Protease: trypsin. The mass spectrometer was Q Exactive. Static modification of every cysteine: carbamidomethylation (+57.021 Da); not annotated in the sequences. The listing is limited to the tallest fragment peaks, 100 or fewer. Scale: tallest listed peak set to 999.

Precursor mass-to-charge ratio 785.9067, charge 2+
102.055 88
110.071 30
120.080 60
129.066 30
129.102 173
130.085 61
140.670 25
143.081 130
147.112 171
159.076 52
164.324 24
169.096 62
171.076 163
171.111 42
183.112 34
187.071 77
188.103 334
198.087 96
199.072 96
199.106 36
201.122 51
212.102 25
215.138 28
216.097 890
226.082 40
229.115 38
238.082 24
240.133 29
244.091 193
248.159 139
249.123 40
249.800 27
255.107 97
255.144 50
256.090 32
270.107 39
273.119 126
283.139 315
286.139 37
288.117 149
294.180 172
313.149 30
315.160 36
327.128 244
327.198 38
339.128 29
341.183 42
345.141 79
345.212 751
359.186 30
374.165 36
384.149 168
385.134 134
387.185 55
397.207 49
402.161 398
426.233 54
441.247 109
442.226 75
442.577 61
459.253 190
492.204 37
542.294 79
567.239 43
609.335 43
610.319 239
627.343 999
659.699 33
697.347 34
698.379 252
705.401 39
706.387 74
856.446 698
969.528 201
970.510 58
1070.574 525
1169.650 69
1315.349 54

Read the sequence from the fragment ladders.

Precursor m/z 785.9067, charge 2+, neutral mass 1569.799 Da.

y ions: C-terminus first, starting mass water plus a proton (19.018):
y1 147.112: +128.094 = K
y2 248.159: +101.047 = T
y3 345.212: +97.053 = P
y4 459.253: +114.041 = N
y6 627.343: +168.090 = tentatively A + P, order unknown
y7 698.379: +71.036 = A
y9 856.446: +158.067 = tentatively A + S, or G + T, order unknown
y10 969.528: +113.082 = L/I
y11 1070.574: +101.046 = T
y12 1169.650: +99.076 = V
From the final y ion to the whole peptide (MH+): 401.16 = a gap (residues unknown)

Take a proton (1.007) as the start and read the b series from the N-terminus:
b2 216.097: +215.090 = tentatively N + T, or Q + S, order unknown
b3 273.119: +57.022 = G
b4 402.161: +129.042 = E

Putting the steps together: <215.090>GEVTL<158.067>A<168.090>NPTK. This is not a full sequence. Any L could be I.

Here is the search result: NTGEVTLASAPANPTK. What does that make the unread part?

NT accounts for the 215.090 gap (calc. 215.091).
AS accounts for the 158.067 gap (calc. 158.069).
PA accounts for the 168.090 gap (calc. 168.090).
Peptide mass: 1569.800 Da (calculated).

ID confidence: 0.99
Fragment assignments: 102.06 = immonium E; 129.10 = y1-H2O; 130.09 = y1-NH3; 147.11 = y1; 159.08 = int(TG); 169.10 = int(AP); 171.11 = int(PT-CO); 183.11 = int(VT-H2O); 187.07 = int(GE); 188.10 = a2; 198.09 = b2-H2O; 199.07 = b2-NH3; 199.11 = int(PT); 201.12 = int(VT); 212.10 = int(NP); 215.14 = int(TL); 216.10 = b2; 229.12 = int(EV); 240.13 = int(APA); 248.16 = y2; 255.11 = b3-H2O; 256.09 = b3-NH3; 270.11 = int(TGE-H2O); 273.12 = b3; 283.14 = int(PAN); 286.14 = int(GEV); 288.12 = int(TGE); 313.15 = int(NPT); 327.20 = y3-H2O; 345.21 = y3; 374.17 = a4; 384.15 = b4-H2O; 385.13 = b4-NH3; 387.19 = int(TGEV); 402.16 = b4; 441.25 = y4-H2O; 442.23 = y4-NH3; 459.25 = y4; 609.34 = y6-H2O; 610.32 = y6-NH3; 627.34 = y6; 697.35 = b7-H2O; 698.38 = y7; 856.45 = y9; 969.53 = y10; 1070.57 = y11; 1169.65 = y12